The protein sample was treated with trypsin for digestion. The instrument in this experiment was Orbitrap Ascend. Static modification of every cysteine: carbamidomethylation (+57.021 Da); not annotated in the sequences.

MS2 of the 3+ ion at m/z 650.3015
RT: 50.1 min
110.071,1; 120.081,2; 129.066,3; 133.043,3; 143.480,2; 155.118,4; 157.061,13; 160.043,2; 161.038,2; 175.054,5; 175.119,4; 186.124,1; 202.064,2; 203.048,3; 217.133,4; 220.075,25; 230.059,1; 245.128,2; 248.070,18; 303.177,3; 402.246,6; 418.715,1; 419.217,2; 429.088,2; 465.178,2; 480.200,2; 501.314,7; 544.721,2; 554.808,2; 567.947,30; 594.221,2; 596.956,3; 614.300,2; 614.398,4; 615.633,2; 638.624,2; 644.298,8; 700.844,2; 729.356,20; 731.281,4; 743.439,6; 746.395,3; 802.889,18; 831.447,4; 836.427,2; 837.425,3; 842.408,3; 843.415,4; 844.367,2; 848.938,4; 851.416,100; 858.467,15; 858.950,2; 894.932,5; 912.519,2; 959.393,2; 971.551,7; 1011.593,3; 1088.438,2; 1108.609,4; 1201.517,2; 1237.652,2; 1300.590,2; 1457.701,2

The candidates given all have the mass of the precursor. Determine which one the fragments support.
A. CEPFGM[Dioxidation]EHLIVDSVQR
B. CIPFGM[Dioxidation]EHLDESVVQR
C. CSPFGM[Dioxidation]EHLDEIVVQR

C

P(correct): 90%
Fragment ions: 175.119 = y1 | 303.177 = y2 | 402.246 = y3 | 501.314 = y4 | 614.398 = y5 | 743.439 = y6 | 858.467 = y7 | 971.551 = y8 | 1108.609 = y9 | 554.808 = y9²⁺ | 1237.652 = y10 | 700.844 = y11²⁺ | 1457.701 = y12 | 729.356 = y12²⁺ | 802.889 = y13²⁺ | 851.416 = y14²⁺ | 567.947 = y14³⁺ | 894.932 = y15²⁺ | 596.956 = y15³⁺ | 248.070 = b2 | 842.408 = y14-H2O²⁺ | 230.059 = b2-H2O | 133.043 = a1 | 220.075 = a2 | 644.298 = precursor-H2O³⁺ | 217.133 = int PF-CO | 245.128 = int PF | 465.178 = int PFGM[Dioxidation] | 594.221 = int PFGM[Dioxidation]E | 731.281 = int PFGM[Dioxidation]EH | 110.071 = H immonium | 120.081 = F immonium